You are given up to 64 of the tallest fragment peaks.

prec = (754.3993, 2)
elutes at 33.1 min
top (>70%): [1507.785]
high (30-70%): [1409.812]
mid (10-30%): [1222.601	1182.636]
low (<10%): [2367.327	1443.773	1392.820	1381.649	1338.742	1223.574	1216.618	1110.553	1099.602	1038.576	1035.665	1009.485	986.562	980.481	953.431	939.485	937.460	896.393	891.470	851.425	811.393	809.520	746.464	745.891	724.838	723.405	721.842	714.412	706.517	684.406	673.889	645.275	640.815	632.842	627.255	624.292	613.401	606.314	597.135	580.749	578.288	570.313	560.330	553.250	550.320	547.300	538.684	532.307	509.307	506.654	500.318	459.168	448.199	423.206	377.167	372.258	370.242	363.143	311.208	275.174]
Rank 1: VKT[Phospho]PEM[Oxidation]IIQKPK
Probability: 0.35
Also possible: VKT[Phospho]P[Oxidation]EMIIQKPK (confidence 0.30)
Same sequence; the site is what is uncertain.
Measured neutral mass: 1506.784 Da
Fragment ions under the best match: prec = 1507.785; y10-H3PO4 = 1182.636; y9 = 1099.602; prec-NH3 2+ = 745.891; y9 2+ = 550.320; y5 = 613.401; y10-CH4SO = 1216.618; b7 2+ = 448.199; y7-CH4SO = 809.520; y3 = 372.258; y4 = 500.318; b3-H3PO4 = 311.208; b9-H3PO4 = 1038.576; y10 2+ = 640.815

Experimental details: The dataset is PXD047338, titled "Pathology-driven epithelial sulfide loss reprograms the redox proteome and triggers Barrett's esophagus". The sample was sourced from Homo sapiens. Experimental condition: material: esophageal biopsy. enzyme=trypsin. These spectra were measured on timsTOF Pro 2.